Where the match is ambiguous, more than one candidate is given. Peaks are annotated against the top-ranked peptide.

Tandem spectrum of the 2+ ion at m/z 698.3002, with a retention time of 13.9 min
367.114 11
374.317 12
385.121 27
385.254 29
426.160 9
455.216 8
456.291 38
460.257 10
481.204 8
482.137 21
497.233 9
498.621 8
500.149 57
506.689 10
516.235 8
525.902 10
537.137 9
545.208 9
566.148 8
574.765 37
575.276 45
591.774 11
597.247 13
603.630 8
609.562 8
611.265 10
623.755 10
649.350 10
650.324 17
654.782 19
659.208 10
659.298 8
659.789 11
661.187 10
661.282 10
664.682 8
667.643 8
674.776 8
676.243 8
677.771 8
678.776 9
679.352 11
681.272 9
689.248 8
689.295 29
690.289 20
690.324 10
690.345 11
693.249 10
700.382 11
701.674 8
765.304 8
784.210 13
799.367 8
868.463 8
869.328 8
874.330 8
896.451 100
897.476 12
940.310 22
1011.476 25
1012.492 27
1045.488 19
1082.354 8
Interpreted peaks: y3+ at 385.25 | y4+ at 456.29 | y8+ at 896.45 | y9+ at 1011.48 | y10++ at 574.77 | y11++ at 654.78 | b3+ at 385.12 | b4+ at 500.15 | b8+ at 940.31 | y9-H2O++ at 497.23 | b3-H2O+ at 367.11 | b4-H2O+ at 482.14 | b6-H2O+ at 693.25 | precursor-H2O++ at 689.30
Peptide candidates:
#1 SC(cam)HDPNNDAPLR	confident, 99%
Modifications: carbamidomethylation on C2; Formula: C55H86N20O21S; Calculated mass: 1394.5997 Da; Error: -9.9 ppm; Cleavages seen: 6 of 11; Residues whose order the peaks leave open: P5-D8, P10-R12

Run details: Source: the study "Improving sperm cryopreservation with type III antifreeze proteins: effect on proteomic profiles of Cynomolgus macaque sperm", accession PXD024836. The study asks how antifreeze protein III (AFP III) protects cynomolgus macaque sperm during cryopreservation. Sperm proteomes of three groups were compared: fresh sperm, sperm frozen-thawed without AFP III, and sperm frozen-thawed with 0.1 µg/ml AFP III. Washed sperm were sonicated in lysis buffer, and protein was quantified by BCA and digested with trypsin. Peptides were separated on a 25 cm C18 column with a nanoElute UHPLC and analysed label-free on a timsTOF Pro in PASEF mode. Sample details: organism: Macaca fascicularis; material: sperm. The protease used was trypsin. The data come from timsTOF Pro.